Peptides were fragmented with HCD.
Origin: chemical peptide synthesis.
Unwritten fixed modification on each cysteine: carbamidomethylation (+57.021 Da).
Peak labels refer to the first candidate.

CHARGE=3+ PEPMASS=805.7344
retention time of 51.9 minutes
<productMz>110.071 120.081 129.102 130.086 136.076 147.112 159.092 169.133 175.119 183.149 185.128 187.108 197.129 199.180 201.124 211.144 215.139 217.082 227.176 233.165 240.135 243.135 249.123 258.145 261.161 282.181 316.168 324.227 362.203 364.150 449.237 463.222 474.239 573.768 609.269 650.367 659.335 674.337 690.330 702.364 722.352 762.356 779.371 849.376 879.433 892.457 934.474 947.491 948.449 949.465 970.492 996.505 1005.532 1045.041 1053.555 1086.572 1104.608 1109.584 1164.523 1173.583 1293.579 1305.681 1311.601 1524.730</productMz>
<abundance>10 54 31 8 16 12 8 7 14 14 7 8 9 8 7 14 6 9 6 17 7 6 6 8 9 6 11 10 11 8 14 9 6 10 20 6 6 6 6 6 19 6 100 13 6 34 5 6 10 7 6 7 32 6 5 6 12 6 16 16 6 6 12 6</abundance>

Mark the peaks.
y1 +K 147.11
y3 +SQ 362.20
y4 +S 449.24
y5 +C 609.27
y6 +L 722.35
y7 +G 779.37
y8 +L 892.46
y9 +L 1005.53
y10 +V 1104.61
b8 849.38
b9 +V 948.45
b11 +SE 1164.52
b12 +F 1311.60
y1-H2O 129.10
y1-NH3 130.09
y2-NH3 258.15
y7-NH3 762.36
b11-H2O²⁺ 573.77
b12-H2O 1293.58
int. SV 187.11
int. LL-CO 199.18
int. SE 217.08
int. LL 227.18
int. SEF 364.15
int. VSEF 463.22
immonium F 120.08

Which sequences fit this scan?
  MDKSNSSVVSEFVLLGLCSSQK, probability 0.99